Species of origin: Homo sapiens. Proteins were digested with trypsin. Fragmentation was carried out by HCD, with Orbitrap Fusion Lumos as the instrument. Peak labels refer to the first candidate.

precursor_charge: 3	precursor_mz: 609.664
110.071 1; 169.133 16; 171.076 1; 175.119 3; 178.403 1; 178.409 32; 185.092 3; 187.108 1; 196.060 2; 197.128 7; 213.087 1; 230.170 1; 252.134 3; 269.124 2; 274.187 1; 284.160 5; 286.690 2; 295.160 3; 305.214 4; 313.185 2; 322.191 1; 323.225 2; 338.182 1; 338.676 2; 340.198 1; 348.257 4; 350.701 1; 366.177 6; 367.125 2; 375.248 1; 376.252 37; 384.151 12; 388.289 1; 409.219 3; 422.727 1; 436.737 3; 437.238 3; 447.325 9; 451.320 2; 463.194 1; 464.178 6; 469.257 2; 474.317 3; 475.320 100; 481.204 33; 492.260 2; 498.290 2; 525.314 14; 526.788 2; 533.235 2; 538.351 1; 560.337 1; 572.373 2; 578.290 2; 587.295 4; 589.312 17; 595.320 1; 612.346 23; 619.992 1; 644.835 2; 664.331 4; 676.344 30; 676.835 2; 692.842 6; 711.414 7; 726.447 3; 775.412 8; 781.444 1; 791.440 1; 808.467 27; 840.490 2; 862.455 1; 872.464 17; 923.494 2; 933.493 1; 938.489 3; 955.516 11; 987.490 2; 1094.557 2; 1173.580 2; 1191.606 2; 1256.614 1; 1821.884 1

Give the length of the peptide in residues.
15 residues in total.

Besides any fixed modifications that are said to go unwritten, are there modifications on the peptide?
Yes, it carries a TMTpro tag on the N-terminus and oxidation on M13.

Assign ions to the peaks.
- 175.119: y1 +R
- 274.187: y2 +V
- 492.260: y4 +AM[Oxidation]
- 589.312: y5 +P
- 295.160: y5(2+)
- 676.344: y6 +S
- 338.676: y6(2+)
- 775.412: y7 +V
- 872.464: y8 +P
- 436.737: y8(2+)
- 987.490: y9 +D
- 676.835: y13(2+)
- 376.252: b1 +[TMTpro]-A
- 475.320: b2 +V
- 572.373: b3 +P
- 726.447: b5 +PG
- 840.490: b6 +N
- 955.516: b7 +D
- 525.314: y5-CH4SO
- 612.346: y6-CH4SO
- 711.414: y7-CH4SO
- 808.467: y8-CH4SO
- 923.494: y9-CH4SO
- 1094.557: y11-CH4SO
- 1191.606: y12-CH4SO
- 644.835: y13-CH4SO(2+)
- 938.489: b7-NH3
- 348.257: a1
- 447.325: a2
- 169.133: internal VP-CO
- 185.092: internal SP
- 187.108: internal VS
- 197.128: internal VP
- 213.087: internal DP
- 252.134: internal PPG
- 269.124: internal PGN
- 284.160: internal PVS
- 366.177: internal PPGN
- 384.151: internal PGND
- 481.204: internal PPGND
- 305.214: intact tag
- 437.238: y8(2+) M+1

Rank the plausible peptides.
[TMTpro]-AVPPGNDPVSPAM[Oxidation]VR
Match probability: 0.99
Not ruled out: -

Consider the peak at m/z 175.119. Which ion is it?
The signal at m/z 175.119 is annotated y1: the last residue (R), charge 1+.

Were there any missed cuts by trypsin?
It has none.